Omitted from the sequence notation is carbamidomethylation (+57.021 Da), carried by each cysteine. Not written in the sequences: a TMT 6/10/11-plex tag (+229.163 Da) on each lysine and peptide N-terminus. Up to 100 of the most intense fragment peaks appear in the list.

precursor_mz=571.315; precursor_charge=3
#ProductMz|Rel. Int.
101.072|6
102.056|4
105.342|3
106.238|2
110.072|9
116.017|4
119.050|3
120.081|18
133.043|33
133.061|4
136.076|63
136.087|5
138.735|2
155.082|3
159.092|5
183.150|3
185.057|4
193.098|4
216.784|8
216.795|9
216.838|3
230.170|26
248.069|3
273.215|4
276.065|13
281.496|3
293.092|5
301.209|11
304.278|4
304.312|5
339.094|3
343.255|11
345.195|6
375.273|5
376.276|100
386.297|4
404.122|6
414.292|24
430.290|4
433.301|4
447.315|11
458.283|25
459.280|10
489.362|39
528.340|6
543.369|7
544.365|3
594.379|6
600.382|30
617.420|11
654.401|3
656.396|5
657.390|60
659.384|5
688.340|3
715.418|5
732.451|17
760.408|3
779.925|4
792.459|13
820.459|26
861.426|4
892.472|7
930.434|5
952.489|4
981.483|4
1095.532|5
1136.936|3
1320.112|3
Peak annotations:
y1	376.276
y2	489.362
y3	617.420
y4	732.451
y5	892.472
b1	301.209
b2	414.292
b3	600.382
b4	657.390
b5	820.459
b7	1095.532
y4-17	715.418
a1	273.215
a2	386.297
a5	792.459
internal CD-28	248.069
internal CD	276.065
internal CDQ	404.122
Q immonium	101.072
C(cam) immonium	133.043
Y immonium	136.076
W immonium	159.092
whole tag	230.170
Suggested sequence: AIWGYCDQLK (prob. 99%)
PTMs: only the fixed ones; Elemental formula: C73[13C]8H124N16[15N]2O20S; Calculated mass: 1710.9169 Da; Explained intensity: 67%; Cleavages seen: 9 of 9; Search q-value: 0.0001; Taxon: Rattus norvegicus; Measured neutral mass: 1710.923 Da

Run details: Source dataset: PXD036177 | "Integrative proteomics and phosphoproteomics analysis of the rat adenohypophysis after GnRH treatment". Species sampled: Rattus norvegicus. enzyme=trypsin. Acquisition: HCD on Q Exactive HF.